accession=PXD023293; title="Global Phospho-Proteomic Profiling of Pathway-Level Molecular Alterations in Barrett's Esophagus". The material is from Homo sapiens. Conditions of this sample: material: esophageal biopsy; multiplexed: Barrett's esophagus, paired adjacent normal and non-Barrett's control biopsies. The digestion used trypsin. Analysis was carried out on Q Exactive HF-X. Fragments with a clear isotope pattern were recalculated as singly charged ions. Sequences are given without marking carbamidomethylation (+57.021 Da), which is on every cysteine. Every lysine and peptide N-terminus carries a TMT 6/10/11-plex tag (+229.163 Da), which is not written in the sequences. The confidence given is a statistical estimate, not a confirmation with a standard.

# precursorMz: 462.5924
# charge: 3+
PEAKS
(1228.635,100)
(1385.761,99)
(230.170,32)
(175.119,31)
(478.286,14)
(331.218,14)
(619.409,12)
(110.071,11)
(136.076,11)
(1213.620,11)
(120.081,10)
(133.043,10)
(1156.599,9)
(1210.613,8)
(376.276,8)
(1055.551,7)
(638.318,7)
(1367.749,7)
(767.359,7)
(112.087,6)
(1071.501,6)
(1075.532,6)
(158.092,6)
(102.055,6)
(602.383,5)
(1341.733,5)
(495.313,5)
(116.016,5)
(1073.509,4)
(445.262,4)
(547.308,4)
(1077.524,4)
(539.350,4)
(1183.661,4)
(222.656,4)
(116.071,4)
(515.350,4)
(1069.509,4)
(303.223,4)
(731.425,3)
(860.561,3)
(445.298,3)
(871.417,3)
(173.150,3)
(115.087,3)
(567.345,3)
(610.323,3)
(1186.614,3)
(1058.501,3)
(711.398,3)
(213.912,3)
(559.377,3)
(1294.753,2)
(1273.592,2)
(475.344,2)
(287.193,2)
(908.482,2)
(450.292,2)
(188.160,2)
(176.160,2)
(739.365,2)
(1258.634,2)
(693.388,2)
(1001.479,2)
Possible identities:
- TFCESKR	98%
Mods: only the fixed ones | Formula: C54[13C]8H102N14[15N]2O17S | Theoretical neutral mass: 1384.7539 Da | Matched intensity: 51% | Cleavages seen: 5 of 6 | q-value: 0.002 | Neutral mass: 1384.755 Da | Order not fixed by the main ion series: S5-K6
Fragment matches:
ion	m/z
imm E	102.055
imm R-17	112.087
imm F	120.081
imm C(cam)	133.043
y1-17	158.092
y1	175.119
whole tag	230.170
a1	303.223
b1	331.218
a2	450.292
b2	478.286
y2-17	515.350
y3-17	602.383
a3	610.323
y3	619.409
b3	638.318
precursor^2	693.388
y4-17	731.425
a4	739.365
b4	767.359
y5	908.482
y6	1055.551
precursor	1385.761